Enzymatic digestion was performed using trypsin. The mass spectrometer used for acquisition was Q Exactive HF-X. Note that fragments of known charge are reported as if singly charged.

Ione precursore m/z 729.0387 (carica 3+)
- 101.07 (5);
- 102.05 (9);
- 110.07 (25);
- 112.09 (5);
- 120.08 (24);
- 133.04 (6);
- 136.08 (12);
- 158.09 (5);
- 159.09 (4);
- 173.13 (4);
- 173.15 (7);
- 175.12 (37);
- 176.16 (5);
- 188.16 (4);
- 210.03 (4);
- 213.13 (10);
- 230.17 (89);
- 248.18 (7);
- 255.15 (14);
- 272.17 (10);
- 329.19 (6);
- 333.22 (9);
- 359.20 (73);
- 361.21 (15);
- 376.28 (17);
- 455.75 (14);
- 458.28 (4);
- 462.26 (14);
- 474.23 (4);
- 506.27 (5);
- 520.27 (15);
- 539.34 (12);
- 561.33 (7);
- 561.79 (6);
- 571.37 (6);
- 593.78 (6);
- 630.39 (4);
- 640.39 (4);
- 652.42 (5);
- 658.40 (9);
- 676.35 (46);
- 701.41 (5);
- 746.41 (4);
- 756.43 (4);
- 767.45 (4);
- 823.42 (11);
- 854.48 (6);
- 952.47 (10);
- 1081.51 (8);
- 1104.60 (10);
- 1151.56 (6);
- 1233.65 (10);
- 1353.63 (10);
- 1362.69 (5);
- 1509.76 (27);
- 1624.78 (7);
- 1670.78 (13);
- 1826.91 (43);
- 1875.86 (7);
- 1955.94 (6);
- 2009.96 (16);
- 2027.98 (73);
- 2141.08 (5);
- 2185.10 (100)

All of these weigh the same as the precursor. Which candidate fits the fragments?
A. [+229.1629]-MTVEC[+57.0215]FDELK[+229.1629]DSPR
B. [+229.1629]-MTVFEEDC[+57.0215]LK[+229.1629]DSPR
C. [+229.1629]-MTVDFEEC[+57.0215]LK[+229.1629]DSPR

It is C, [+229.1629]-MTVDFEEC[+57.0215]LK[+229.1629]DSPR.

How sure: 99%
Marked peaks:
precursor	2185.10
whole tag	230.17
y3	359.20
b4	676.35
b11	1826.91
y1	175.12
y10	1509.76
imm(F)	120.08
b1	361.21
y2-NH3	255.15
b2	462.26
b5	823.42
b6	952.47
y2	272.17
y8	1233.65
y7	1104.60
a1	333.22
imm(E)	102.05
b7	1081.51
y11	1624.78
b3	561.33
imm(C(cam))	133.04
y1-NH3	158.09
imm(R-NH3)	112.09
y9	1362.69
y4	474.23
int C[+57.0215]LK[+229.1629]D	746.41